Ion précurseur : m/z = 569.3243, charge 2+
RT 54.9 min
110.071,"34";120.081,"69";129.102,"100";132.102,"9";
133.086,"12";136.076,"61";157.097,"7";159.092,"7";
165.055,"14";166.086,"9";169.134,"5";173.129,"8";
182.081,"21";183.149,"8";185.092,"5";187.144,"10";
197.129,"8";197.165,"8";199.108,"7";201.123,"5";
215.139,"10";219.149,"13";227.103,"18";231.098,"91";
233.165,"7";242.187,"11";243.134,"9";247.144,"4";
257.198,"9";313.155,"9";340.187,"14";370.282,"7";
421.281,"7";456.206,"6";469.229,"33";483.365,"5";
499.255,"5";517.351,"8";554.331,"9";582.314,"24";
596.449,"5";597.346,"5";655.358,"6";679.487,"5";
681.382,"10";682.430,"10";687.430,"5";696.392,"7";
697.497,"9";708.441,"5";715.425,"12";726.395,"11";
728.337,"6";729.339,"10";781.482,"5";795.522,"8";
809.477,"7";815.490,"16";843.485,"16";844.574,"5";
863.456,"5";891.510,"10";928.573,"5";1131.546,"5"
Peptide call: FVLRAQQLY
Assignment confidence: 98%
Mods: none; Mass error: -0.2 ppm; Share of listed intensity explained: 26%; Cleavages seen: 4 of 8; Neutral mass: 1136.634 Da; Stretches of unproven order: F1-V2, L3-Q6
Assignments: 120.081: immonium F | 136.076: immonium Y | 182.081: y1 | 219.149: a2 | 247.144: b2 | 687.430: a6 | 715.425: b6 | 815.490: a7 | 843.485: b7 | 891.510: y7

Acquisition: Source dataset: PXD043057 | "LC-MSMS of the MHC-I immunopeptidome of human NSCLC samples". The sample originates from Homo sapiens. Enzyme field: none; sample not digested. The instrument in this experiment was orbitrap.